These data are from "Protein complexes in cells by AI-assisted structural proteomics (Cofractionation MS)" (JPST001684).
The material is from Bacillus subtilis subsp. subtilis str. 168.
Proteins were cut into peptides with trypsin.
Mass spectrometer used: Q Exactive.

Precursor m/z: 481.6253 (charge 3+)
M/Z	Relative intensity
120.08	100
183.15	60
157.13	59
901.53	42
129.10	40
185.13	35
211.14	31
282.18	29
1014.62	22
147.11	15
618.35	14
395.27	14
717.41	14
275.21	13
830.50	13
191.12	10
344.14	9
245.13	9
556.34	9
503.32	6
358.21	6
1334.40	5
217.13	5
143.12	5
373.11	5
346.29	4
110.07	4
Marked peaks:
ion	m/z
y1 +K	147.11
y2 +K	275.21
y4 +EV	503.32
y5 +D	618.35
y6 +V	717.41
y7 +I	830.50
y8 +A	901.53
y9 +L	1014.62
y10(2+) +P	556.34
b2 +LA	185.13
y1-H2O	129.10
a2	157.13
internal-PL-CO	183.15
internal-PL	211.14
internal-FP-CO	217.13
internal-FP	245.13
internal-PLA	282.18
internal-VDE	344.14
internal-FPL	358.21
internal-PLAI	395.27
F immonium	120.08
Proposed peptide: LAFPLAIVDEVKK
P(correct): 0.99
Modifications: none; Matched intensity: 94%; Bonds covered: 10 of 12; From protein: Probable NADH-dependent flavin oxidoreductase YqiG (yqiG, P54524); Organism: Bacillus subtilis; Neutral mass: 1441.854 Da